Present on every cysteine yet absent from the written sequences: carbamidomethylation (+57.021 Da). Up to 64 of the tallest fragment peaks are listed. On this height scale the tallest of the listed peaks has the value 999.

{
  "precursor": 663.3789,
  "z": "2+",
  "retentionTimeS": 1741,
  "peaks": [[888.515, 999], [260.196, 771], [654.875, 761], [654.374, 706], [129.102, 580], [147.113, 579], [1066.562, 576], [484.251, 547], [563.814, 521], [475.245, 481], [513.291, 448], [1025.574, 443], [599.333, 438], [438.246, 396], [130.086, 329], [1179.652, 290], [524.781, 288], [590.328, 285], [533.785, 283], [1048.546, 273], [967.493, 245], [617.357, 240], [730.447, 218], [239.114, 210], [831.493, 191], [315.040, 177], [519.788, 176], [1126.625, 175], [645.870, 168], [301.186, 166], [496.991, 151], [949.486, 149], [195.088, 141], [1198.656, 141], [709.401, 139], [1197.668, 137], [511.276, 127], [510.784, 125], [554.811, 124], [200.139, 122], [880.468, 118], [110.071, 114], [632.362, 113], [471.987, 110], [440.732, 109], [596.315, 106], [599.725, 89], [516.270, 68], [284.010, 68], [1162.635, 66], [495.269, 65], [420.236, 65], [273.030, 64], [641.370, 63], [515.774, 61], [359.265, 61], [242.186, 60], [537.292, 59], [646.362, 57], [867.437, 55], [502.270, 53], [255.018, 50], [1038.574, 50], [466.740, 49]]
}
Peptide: KATHGTLGNSVLK
Confidence in the match: 0.99
Modifications: none
Chemical formula: C57H100N18O18
Theoretical neutral mass: 1324.7463 Da
Share of listed intensity explained: 86%
Backbone bonds with an ion: 11 of 12
Neutral mass: 1324.743 Da
Stretches of unproven order: G8-N9
Peak identities: 110.071 [imm. H] | 129.102 [y1-H2O] | 130.086 [y1-NH3] | 147.113 [y1] | 195.088 [internal HG] | 200.139 [b2] | 239.114 [internal TH] | 242.186 [y2-H2O] | 260.196 [y2] | 301.186 [b3] | 359.265 [y3] | 420.236 [b4-H2O] | 438.246 [b4] | 440.732 [b9^2] | 475.245 [b10-H2O^2] | 484.251 [b10^2] | 495.269 [b5] | 513.291 [y10^2] | 524.781 [b11-H2O^2] | 533.785 [b11^2] | 554.811 [y11-H2O^2] | 563.814 [y11^2] | 590.328 [b12^2] | 596.315 [b6] | 599.333 [y12^2] | 617.357 [y6] | 654.374 [prec-H2O^2] | 654.875 [prec-NH3^2] | 709.401 [b7] | 730.447 [y7] | 831.493 [y8] | 880.468 [b9] | 888.515 [y9] | 949.486 [b10-H2O] | 967.493 [b10] | 1025.574 [y10] | 1038.574 [a11] | 1048.546 [b11-H2O] | 1066.562 [b11] | 1126.625 [y11] | 1179.652 [b12] | 1197.668 [y12]

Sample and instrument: Sample from Homo sapiens. Protease for the digest: trypsin. Peptide fragmentation: HCD.